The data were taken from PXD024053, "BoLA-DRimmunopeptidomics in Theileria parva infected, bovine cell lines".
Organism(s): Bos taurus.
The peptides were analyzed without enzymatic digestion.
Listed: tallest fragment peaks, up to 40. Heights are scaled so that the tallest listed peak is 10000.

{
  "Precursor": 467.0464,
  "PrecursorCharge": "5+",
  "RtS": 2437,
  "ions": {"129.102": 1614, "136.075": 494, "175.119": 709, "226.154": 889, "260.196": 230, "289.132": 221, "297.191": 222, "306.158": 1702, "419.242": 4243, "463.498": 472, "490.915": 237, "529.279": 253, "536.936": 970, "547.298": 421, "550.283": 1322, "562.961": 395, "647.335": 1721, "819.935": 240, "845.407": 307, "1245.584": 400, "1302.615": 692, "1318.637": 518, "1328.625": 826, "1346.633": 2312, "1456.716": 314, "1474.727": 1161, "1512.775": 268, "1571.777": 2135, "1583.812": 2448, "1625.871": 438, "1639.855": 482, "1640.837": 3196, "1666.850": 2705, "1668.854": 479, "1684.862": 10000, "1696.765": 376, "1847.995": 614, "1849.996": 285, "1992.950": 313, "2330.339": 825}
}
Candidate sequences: {"LPKPAKPM[+15.9949]SQMRMATPMLMR": 0.35, "LPKPAKPMSQM[+15.9949]RMATPMLMR": 0.35, "LPKPAKPMSQMRM[+15.9949]ATPMLMR": 0.20}
The fragments leave the site open.
Measured neutral mass: 2330.196 Da
Marked peaks (top candidate):
  1684.862 b15
  419.242 y3
  1666.850 b15-18
  1583.812 b14
  647.335 y5
  306.158 y2
  550.283 y4
  226.154 internal PK
  175.119 y1
  1696.765 y14
  1992.950 y17
  1512.775 b13
  297.191 internal KPA
  289.132 y2-17